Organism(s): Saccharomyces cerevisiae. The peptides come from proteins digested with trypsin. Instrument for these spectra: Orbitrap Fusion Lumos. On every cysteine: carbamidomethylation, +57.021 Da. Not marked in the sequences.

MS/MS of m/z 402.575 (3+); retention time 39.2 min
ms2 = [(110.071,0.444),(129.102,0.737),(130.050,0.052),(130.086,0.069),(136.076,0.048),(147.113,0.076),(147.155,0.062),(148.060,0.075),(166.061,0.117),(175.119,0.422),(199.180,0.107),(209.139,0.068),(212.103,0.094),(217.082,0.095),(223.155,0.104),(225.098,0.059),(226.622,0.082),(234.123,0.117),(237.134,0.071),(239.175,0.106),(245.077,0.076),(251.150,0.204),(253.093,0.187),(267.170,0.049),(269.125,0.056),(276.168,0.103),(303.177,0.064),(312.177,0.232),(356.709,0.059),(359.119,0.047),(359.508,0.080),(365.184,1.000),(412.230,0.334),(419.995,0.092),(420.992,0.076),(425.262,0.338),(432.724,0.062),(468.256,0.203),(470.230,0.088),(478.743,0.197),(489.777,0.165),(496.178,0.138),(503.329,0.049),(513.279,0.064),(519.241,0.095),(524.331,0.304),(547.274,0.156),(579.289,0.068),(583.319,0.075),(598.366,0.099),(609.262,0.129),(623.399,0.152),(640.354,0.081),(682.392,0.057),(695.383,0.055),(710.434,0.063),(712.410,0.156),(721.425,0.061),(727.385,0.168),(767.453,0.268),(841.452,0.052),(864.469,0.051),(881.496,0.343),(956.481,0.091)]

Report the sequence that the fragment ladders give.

A precursor at m/z 402.575 with charge 3+ means a neutral mass of 1204.703 Da.

The y ions, taken from the C-terminus, build up from water plus a proton (19.018):
y1 175.119: +156.101 = R
y2 312.177: +137.058 = H
y3 425.262: +113.085 = L/I
y4 524.331: +99.069 = V
y5 623.399: +99.068 = V
y6 710.434: +87.035 = S
y7 767.453: +57.019 = G
y8 881.496: +114.043 = N
End of the y ladder to MH+: 324.21 = a gap, left open

b series, read from the N-terminus, beginning at a proton (1.007):
b ion 583.319: +582.312 = a gap, left open
b ion 682.392: +99.073 = V

Partial sequence: <gap 324.21>NGSVVLHR. Leu and Ile weigh the same, so both are written L.

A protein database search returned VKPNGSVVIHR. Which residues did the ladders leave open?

- VKP: calculated 324.216, observed 324.21
The peptide's calculated mass is 1204.704 Da.

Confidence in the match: 99%
What each peak is:
- 110.071: immonium H
- 175.119: y1+
- 881.496: y8+
- 425.262: y3+
- 524.331: y4+
- 767.453: y7+
- 312.177: y2+
- 489.777: y9++
- 623.399: y5+
- 583.319: b6+
- 710.434: y6+
- 682.392: b7+
- 269.125: int PNG
- 864.469: y8-NH3+